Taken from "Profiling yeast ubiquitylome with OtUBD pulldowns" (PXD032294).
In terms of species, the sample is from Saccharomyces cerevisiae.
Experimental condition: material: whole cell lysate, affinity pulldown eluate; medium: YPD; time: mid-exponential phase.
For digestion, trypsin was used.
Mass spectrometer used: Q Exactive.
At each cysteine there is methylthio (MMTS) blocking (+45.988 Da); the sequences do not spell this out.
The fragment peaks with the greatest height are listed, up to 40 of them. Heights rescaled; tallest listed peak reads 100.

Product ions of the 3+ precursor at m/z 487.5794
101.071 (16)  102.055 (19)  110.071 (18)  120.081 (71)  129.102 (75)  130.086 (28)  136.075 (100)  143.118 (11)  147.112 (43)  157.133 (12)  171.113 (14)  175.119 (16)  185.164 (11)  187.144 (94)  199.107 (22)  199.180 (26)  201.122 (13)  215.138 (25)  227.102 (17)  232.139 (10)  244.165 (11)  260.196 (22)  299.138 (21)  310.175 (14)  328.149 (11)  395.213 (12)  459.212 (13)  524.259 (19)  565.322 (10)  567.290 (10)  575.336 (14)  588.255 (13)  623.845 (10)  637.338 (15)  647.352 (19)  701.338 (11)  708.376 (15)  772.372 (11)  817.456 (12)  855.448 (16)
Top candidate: TPETLFALEHM[Oxidation]R
Assignment confidence: 0.99
Modifications: oxidation on M11; Chemical formula: C64H101N17O20S; Monoisotopic mass: 1459.7130 Da; Precursor error: +2.3 ppm; Matched intensity: 33%; Cleavages seen: 7 of 11; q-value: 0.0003; From protein: Myosin-5 (MYO5, Q04439); Neutral mass: 1459.716 Da
Ions assigned:
101.071 (16)(none)  102.055 (19)(immonium E)  110.071 (18)(immonium H)  120.081 (71)(immonium F)  129.102 (75)(none)  130.086 (28)(none)  136.075 (100)(none)  143.118 (11)(none)  147.112 (43)(none)  157.133 (12)(none)  171.113 (14)(a2)  175.119 (16)(y1)  185.164 (11)(none)  187.144 (94)(none)  199.107 (22)(b2)  199.180 (26)(none)  201.122 (13)(none)  215.138 (25)(none)  227.102 (17)(none)  232.139 (10)(none)  244.165 (11)(none)  260.196 (22)(none)  299.138 (21)(none)  310.175 (14)(none)  328.149 (11)(b3)  395.213 (12)(y3-CH4SO)  459.212 (13)(y3)  524.259 (19)(y4-CH4SO)  565.322 (10)(none)  567.290 (10)(y9^2)  575.336 (14)(none)  588.255 (13)(y4)  623.845 (10)(none)  637.338 (15)(y5-CH4SO)  647.352 (19)(none)  701.338 (11)(y5)  708.376 (15)(y6-CH4SO)  772.372 (11)(y6)  817.456 (12)(none)  855.448 (16)(y7-CH4SO)